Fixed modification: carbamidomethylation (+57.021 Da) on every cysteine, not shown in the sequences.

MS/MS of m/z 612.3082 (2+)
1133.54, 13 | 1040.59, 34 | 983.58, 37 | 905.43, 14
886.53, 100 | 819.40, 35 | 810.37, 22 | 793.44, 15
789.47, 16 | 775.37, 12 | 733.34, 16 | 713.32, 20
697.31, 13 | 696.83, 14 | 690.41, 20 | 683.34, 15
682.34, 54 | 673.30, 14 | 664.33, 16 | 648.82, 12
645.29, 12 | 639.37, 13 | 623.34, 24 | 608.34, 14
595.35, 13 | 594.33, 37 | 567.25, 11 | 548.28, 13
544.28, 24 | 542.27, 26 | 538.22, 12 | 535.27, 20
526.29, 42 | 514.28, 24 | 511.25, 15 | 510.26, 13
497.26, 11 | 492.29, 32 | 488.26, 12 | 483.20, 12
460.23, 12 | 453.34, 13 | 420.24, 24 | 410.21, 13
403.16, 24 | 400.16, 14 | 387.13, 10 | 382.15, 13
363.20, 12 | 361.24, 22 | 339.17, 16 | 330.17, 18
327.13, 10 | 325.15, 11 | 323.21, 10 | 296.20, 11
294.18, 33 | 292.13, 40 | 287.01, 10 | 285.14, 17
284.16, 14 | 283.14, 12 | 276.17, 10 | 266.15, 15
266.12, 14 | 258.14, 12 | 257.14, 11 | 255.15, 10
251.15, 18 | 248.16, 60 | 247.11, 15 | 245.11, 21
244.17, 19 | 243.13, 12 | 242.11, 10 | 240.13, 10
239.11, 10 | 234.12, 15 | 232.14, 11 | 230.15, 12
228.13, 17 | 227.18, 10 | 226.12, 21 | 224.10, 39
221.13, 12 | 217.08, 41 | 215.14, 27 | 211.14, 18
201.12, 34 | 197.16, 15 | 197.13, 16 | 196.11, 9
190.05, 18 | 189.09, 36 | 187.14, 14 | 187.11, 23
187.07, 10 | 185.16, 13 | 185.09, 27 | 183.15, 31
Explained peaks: y2 (248.16) | y4 (420.24) | y5 (535.27) | y6 (682.34) | y7 (819.40) | y7 2+ (410.21) | b3 (292.13) | b5 (542.27) | b8 (905.43) | y2-H2O (230.15) | y6-H2O (664.33) | a5 (514.28)
Best candidate: SGFLHFDTATK (prob. 99%)
Calculated monoisotopic mass: 1222.5982 Da
Precursor error: +2.9 ppm
Bonds covered: 7 of 10
Taxon: Homo sapiens
Measured neutral mass: 1222.602 Da

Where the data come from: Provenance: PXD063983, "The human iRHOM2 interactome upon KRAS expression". This one is from Homo sapiens. Peptides were produced with trypsin as the protease. Peptides were fragmented with HCD and the spectra were recorded on Q Exactive.